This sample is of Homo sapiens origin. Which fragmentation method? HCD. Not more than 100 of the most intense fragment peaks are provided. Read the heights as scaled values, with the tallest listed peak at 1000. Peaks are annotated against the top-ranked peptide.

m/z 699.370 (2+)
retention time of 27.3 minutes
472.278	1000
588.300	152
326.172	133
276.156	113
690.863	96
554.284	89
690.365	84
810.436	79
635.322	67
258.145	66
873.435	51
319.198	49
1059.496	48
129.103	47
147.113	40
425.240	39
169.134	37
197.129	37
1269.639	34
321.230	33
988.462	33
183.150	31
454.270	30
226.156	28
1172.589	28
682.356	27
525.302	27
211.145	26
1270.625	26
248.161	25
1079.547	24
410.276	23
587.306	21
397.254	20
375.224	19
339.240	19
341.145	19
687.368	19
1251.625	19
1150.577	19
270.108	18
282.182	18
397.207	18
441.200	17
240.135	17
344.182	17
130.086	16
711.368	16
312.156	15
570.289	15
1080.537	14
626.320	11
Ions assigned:
147.113,y1
248.161,y2
319.198,y3
588.300,y6
687.368,y7
344.182,y7 2+
873.435,y9
988.462,y10
1059.496,y11
1172.589,y12
1269.639,y13
635.322,y13 2+
226.156,b2
339.240,b3
410.276,b4
525.302,b5
711.368,b7
810.436,b8
1079.547,b11
1150.577,b12
1251.625,b13
626.320,b13 2+
129.103,y1-H2O
130.086,y1-NH3
570.289,y6-H2O
321.230,b3-H2O
397.207,b8-NH3 2+
690.365,precursor-H2O 2+
690.863,precursor-NH3 2+
270.108,int PGD
282.182,int PLA
326.172,int EVP
341.145,int PGDA
Best candidate: KPLADGEVPGDATK, 0.99
Formula: C60H100N16O22
Intensity explained: 45%
Protein match: Cyclic nucleotide-gated channel alpha-3 (CNGA3, Q16281)
Position in protein: 675-688
Protein's organism: Homo sapiens
Residues whose order the peaks leave open: G6-E7, P9-D11